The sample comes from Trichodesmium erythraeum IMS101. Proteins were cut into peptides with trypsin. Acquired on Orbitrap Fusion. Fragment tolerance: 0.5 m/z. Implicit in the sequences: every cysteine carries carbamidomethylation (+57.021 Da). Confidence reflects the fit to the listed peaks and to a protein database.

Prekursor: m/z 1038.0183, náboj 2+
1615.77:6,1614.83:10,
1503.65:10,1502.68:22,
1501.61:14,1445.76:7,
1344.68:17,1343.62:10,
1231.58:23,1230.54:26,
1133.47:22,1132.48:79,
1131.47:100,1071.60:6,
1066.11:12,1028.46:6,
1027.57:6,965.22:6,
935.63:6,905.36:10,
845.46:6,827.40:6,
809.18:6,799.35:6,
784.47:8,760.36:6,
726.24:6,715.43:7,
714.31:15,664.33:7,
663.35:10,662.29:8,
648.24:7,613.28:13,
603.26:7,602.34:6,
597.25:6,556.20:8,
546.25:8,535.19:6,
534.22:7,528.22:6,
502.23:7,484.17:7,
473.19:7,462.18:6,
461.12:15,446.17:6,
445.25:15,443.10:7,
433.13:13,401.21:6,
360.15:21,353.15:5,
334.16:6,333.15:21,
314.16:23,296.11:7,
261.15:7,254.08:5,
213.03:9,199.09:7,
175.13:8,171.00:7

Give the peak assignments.
- 175.13: y1
- 333.15: y3
- 535.19: y5
- 648.24: y6
- 905.36: y8
- 1131.47: y10
- 1230.54: y11
- 1343.62: y12
- 1501.61: y14
- 1614.83: y15
- 199.09: b2
- 314.16: b3
- 461.12: b4
- 845.46: b8
- 663.35: y12-H2O 2+
- 296.11: b3-H2O
- 443.10: b4-H2O
- 556.20: b5-H2O
- 613.28: b6-H2O
- 714.31: b7-H2O
- 827.40: b8-H2O
- 171.00: a2
- 433.13: a4
- 546.25: a5
- 603.26: a6
- 715.43: b7-H2O iso1
- 1132.48: y10 iso1
- 1231.58: y11 iso1
- 1615.77: y15 iso1

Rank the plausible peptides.
TPDFLGTLVPEEQISDSAR
Estimated probability: 0.99

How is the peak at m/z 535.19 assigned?
The ion observed at m/z 535.19 is y5. It represents the last 5 residues (SDSAR), charge 1+.

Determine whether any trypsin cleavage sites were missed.
Missed sites: 0.

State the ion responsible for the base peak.
The signal at m/z 1131.47 is annotated y10: the last 10 residues (PEEQISDSAR), charge 1+.

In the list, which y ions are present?
y1, y3, y5, y6, y8, y10, y11, y12, y14 and y15.